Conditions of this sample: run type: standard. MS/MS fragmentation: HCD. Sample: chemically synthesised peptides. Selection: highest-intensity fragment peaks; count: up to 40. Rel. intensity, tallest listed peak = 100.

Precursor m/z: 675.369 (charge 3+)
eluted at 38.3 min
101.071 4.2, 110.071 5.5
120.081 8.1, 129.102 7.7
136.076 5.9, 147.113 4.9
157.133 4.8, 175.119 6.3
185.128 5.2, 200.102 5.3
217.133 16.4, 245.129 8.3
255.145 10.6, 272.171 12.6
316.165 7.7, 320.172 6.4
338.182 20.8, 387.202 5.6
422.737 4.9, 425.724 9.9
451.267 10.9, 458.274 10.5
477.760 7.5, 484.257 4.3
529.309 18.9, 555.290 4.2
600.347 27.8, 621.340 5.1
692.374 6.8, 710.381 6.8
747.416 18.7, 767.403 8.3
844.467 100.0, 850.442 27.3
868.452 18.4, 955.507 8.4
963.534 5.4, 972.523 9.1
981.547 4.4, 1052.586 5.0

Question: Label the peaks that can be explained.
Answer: 175.12: y1 +R; 272.17: y2 +P; 458.27: y4 +SV; 529.31: y5 +A; 600.35: y6 +A; 747.42: y7 +F; 844.47: y8 +P; 422.74: y8++; 972.52: y9 +Q; 338.18: b3 +LSH; 451.27: b4 +I; 320.17: b6++ +ST; 710.38: b7 +A; 767.40: b8 +G; 868.45: b9 +T; 255.15: y2-NH3; 955.51: y9-NH3; 477.76: y9-H2O++; 217.13: b4-H2O++; 621.34: b6-H2O; 692.37: b7-H2O; 850.44: b9-H2O; 425.72: b9-H2O++; 963.53: b10-H2O; 157.13: internal-LA-CO; 185.13: internal-LA; 200.10: internal-AQ; 245.13: internal-PF; 316.17: internal-PFA; 387.20: internal-PFAA; 101.07: immonium Q; 110.07: immonium H; 120.08: immonium F

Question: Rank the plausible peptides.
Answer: LSHISTAGTLAQPFAASVPR (0.99)